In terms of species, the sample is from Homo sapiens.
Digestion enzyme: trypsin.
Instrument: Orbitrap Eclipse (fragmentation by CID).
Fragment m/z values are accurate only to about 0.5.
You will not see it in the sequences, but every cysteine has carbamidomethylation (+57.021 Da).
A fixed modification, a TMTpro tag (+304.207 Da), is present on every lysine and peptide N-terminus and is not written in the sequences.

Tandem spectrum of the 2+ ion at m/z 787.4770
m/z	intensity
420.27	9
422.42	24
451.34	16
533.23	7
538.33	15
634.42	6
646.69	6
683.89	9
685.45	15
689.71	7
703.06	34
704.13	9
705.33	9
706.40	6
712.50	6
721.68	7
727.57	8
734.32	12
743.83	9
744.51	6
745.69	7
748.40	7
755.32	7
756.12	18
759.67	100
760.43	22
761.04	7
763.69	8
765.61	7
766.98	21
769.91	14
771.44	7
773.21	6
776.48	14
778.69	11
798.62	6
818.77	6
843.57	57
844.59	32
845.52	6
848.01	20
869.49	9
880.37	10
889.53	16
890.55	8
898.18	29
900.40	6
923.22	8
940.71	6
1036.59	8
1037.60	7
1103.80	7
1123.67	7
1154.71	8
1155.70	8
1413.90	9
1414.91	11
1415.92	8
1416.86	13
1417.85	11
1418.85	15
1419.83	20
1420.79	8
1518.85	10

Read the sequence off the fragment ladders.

Converting the precursor at m/z 787.4770 (2+) to neutral mass gives 1572.939 Da.

y series, read from the C-terminus, beginning at water plus a proton (19.018):
y1 451.34: +432.32 = K(+304.21)
y2 538.33: +86.99 = S
y3 685.45: +147.12 = F
y4 798.62: +113.17 = L/I
y5 869.49: +70.87 = A
y6 940.71: +71.22 = A
y8 1154.71: +214.00 = a gap, perhaps D + V, or L/I + T
From the end of the y ladder to the whole peptide (MH+): 419.24 = D with the terminal +304.21

In the b series, reading runs from the N-terminus and begins at a proton (1.007):
b1 420.27: +419.26 = D with the terminal +304.21
b2 533.23: +112.96 = L/I
b3 634.42: +101.19 = T
b4 705.33: +70.91 = A
b5 776.48: +71.15 = A
b6 889.53: +113.05 = L/I
b7 1036.59: +147.06 = F
b8 1123.67: +87.08 = S
Gap between the last b ion and the whole peptide (MH+, less water): 432.27 = K(+304.21)

Answer: the peptide is DITAALFSK, with calculated mass 1572.937 Da. The mass differences alone cannot distinguish L from I.

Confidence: confident
Fragment annotation: 420.27 = b(1), 451.34 = y(1), 533.23 = b(2), 538.33 = y(2), 634.42 = b(3), 685.45 = y(3), 705.33 = b(4), 748.40 = a(5), 776.48 = b(5), 778.69 = precursor-H2O 2+, 798.62 = y(4), 869.49 = y(5), 889.53 = b(6), 890.55 = b(6) isotope, 940.71 = y(6), 1036.59 = b(7), 1123.67 = b(8), 1154.71 = y(8)